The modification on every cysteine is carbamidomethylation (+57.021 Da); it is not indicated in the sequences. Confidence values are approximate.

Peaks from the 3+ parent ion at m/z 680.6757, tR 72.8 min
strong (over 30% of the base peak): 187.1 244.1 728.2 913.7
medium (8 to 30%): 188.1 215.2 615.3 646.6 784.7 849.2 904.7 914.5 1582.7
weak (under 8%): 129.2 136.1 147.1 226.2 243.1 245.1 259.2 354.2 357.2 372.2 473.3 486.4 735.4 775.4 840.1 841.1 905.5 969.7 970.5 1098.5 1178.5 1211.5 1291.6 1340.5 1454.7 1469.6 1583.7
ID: TLEELYLDANQIEELPK + a sodium ion in place of a proton (+21.982 Da) (site open) 90%
Observed mass: 2039.005 Da
Fragment assignments:
  147.1 y1 +K
  244.1 y2 +P
  357.2 y3 +L
  486.4 y4 +E
  615.3 y5 +E
  970.5 y8 +NQI
  1178.5 y10 +D(na)A
  1291.6 y11 +L
  646.6 y11(2+)
  1454.7 y12 +Y
  728.2 y12(2+)
  784.7 y13(2+) +L
  849.2 y14(2+) +E
  913.7 y15(2+) +E
  215.2 b2 +TL
  473.3 b4 +EE
  129.2 y1-H2O
  226.2 y2-H2O
  775.4 y13-H2O(2+)
  840.1 y14-H2O(2+)
  187.1 a2
  904.7 y15-H2O(2+) or y15-NH3(2+)
  136.1 imm(Y)

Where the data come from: The biological material was derived from Homo sapiens. Sample conditions: strain: HEK293T; material: cells; treatment: biotin; extract: streptavidin pull-down of biotinylated proteins. Digestion was done with trypsin. Instrument: Orbitrap Fusion; fragmentation: HCD. Fragment masses are of low resolution, good to about 0.5 m/z.